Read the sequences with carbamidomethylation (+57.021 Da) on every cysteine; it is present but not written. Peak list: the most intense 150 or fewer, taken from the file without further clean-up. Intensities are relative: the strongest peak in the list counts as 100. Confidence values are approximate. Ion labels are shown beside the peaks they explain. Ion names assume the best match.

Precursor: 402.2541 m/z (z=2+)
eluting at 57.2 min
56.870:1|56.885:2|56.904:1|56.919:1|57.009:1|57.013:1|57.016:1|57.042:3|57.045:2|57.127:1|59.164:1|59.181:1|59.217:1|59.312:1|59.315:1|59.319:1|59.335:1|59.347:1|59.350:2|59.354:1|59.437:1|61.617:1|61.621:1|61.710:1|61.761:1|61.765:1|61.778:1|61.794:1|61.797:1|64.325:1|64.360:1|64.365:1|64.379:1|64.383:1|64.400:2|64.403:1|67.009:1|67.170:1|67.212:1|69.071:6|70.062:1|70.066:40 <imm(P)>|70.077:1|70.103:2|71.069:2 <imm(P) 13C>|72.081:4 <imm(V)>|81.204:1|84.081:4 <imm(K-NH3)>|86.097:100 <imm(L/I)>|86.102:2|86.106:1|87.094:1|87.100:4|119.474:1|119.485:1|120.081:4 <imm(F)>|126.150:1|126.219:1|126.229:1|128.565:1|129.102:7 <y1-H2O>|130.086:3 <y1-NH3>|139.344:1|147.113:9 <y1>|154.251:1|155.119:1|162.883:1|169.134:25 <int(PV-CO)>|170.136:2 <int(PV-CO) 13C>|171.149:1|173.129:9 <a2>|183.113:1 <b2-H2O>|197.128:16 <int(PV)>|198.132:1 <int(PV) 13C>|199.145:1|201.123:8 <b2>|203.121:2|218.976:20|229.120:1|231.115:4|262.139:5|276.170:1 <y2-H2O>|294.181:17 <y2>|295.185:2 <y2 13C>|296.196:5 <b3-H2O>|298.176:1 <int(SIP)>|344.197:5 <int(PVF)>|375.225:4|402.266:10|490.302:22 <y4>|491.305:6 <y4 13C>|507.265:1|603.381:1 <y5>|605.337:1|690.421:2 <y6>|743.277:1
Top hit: ISIPVFK
Certainty: 0.90
Other candidates: LSIPVFK - 0.10
The sequence fits with Ile and with Leu.
Modified residues: none
Chemical formula: C40H66N8O9
Calculated monoisotopic mass: 802.4953 Da
Error: -2.0 ppm
Matched intensity: 70%
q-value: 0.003
Observed mass: 802.494 Da
Order taken from the database: P4-V5

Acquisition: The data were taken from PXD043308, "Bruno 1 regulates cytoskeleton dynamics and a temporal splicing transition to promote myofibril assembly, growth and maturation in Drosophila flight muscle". The specimen is from Drosophila melanogaster. Sample details: material: flight muscle. The enzyme used for digestion was trypsin. Acquired on Q Exactive HF with HCD.